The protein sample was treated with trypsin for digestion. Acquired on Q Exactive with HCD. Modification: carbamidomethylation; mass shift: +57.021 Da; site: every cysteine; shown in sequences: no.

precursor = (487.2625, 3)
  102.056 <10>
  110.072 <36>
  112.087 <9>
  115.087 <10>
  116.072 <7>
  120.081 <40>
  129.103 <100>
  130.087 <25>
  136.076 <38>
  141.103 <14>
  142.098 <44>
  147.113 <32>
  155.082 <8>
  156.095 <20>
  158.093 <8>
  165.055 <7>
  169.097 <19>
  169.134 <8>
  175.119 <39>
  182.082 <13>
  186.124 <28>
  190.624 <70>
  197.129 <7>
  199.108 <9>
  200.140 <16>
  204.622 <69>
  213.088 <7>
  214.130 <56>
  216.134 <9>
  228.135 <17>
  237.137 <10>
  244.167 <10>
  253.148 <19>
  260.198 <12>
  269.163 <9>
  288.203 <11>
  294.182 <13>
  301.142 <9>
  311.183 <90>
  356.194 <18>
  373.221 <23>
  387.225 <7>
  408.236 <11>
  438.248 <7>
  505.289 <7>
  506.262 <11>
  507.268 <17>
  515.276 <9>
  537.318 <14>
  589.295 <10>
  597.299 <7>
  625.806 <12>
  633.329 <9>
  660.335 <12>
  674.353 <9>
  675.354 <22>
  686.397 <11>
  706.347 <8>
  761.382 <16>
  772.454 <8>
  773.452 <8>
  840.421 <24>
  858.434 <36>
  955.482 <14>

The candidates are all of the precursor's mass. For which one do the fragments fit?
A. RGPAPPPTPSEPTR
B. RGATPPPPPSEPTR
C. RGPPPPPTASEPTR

C (RGPPPPPTASEPTR).

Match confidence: 0.99
Assigned peaks: 102.056 (imm. E); 112.087 (imm. R-NH3); 156.095 (b3(2+)); 158.093 (y1-NH3); 175.119 (y1); 204.622 (b4(2+)); 214.130 (b2); 253.148 (b5(2+)); 311.183 (b3); 356.194 (y3-NH3); 373.221 (y3); 408.236 (b4); 505.289 (b5); 589.295 (y5); 660.335 (y6); 761.382 (y7); 840.421 (y8-H2O); 858.434 (y8); 955.482 (y9)